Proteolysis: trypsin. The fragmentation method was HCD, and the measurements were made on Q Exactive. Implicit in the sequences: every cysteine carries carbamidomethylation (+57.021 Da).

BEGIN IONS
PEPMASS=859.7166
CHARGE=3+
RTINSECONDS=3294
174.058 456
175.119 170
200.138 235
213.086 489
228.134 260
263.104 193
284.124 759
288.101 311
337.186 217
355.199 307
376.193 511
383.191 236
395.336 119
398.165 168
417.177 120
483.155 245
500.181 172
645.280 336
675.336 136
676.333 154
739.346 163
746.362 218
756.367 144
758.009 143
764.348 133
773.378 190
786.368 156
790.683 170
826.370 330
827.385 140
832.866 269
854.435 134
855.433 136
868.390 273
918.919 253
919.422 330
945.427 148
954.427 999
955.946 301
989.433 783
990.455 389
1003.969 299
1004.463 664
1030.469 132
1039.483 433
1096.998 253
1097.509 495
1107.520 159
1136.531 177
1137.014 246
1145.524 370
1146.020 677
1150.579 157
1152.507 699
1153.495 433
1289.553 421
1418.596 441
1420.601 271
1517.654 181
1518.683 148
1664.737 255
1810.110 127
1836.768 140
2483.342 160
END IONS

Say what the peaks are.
{"y1 +R": 175.12, "y3 +SN": 376.19, "y7": 826.37, "y8 +Y": 989.43, "y10 +HY": 1289.55, "y10^2": 645.28, "y11 +E": 1418.60, "y12 +V": 1517.65, "y13 +F": 1664.74, "y13^2": 832.87, "y14^2 +A": 868.39, "y15^2 +T": 918.92, "y16^2 +A": 954.43, "y17^2 +V": 1003.97, "y18^2 +A": 1039.48, "y19^2 +D": 1097.00, "y20^2 +P": 1145.52, "b1 +[+42.0106]-M": 174.06, "b2 +N": 288.10, "b4 +PD": 500.18, "y16-H2O^2": 945.43, "y18-H2O^2": 1030.47, "y20-NH3^2": 1137.01, "b4-NH3": 483.16, "int. PD": 213.09, "int. FD": 263.10, "int. PDA": 284.12, "int. PDAV": 383.19, "int. NPDA": 398.17, "y15^2 isotope": 919.42, "y17^2 isotope": 1004.46, "y19^2 isotope": 1097.51, "y20^2 isotope": 1146.02}

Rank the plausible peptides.
[+42.0106]-MNPDAVATAFVEHYYSTFDSNR
Confidence: 0.99

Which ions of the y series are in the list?
y1, y3, y7, y8, y10, y11, y12, y13, y14, y15, y16, y17, y18, y19 and y20.

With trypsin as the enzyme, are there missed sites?
No missed cleavages.

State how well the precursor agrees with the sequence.
With a calculated m/z of 859.7165, the error comes to +0.1 ppm.